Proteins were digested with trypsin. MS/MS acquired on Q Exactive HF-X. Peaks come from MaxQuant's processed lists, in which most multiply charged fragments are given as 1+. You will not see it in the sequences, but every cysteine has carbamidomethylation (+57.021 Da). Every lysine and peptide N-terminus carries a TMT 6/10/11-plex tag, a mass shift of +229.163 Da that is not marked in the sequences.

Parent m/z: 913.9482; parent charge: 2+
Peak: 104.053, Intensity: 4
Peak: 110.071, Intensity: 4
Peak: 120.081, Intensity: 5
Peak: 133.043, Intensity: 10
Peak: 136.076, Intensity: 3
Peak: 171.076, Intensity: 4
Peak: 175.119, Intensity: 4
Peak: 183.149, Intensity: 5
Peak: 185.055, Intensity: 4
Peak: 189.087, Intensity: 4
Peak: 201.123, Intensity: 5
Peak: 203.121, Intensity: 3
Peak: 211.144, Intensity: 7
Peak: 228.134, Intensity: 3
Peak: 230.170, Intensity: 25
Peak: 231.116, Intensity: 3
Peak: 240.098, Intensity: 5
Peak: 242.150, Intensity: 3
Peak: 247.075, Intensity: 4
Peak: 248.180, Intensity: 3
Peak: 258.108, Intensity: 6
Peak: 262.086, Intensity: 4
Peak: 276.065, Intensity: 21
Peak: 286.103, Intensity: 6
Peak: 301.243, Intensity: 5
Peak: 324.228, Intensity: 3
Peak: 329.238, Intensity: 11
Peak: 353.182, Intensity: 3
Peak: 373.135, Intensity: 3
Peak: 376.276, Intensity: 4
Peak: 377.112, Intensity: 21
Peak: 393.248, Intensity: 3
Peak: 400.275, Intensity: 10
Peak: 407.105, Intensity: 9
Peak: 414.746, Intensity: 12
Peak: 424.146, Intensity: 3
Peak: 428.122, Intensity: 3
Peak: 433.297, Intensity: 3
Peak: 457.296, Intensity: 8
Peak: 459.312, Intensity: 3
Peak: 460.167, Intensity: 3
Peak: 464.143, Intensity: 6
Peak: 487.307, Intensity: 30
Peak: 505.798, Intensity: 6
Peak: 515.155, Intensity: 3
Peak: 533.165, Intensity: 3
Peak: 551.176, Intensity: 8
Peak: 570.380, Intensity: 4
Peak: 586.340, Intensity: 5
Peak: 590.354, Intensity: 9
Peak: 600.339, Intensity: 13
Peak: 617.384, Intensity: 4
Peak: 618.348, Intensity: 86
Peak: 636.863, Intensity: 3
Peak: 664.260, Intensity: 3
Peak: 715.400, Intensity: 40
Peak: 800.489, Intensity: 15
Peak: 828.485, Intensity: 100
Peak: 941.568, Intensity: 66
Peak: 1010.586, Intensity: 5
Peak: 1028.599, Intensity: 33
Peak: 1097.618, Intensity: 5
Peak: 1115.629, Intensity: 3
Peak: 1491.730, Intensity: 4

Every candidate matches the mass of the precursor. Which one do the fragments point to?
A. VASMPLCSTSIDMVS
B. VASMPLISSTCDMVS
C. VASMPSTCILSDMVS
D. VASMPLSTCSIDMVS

B - VASMPLISSTCDMVS. Matched b and y ions: 7 for A, 10 for B, 6 for C and 7 for D.

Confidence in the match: very high, 99%
Assigned peaks:
  828.485 b(6)+
  618.348 b(4)+
  941.568 b(7)+
  715.400 b(5)+
  1028.599 b(8)+
  487.307 b(3)+
  230.170 cleaved tag
  276.065 int CD
  377.112 int TCD
  800.489 a(6)+
  600.339 b(4)-H2O+
  329.238 b(1)+
  400.275 b(2)+
  133.043 imm. C(cam)
  407.105 int CDM
  590.354 a(4)+
  211.144 int PL
  464.143 int STCD
  183.149 int PL-CO
  1010.586 b(8)-H2O+
  201.123 int IS
  301.243 a(1)+
  1097.618 b(9)-H2O+
  247.075 int DM
  104.053 imm. M
  189.087 int ST
  171.076 int ST-H2O
  1491.730 b(12)+
  262.086 int TC
  324.228 int PLI
  1115.629 b(9)+
  459.312 a(3)+
  231.116 int MV
  203.121 int MV-CO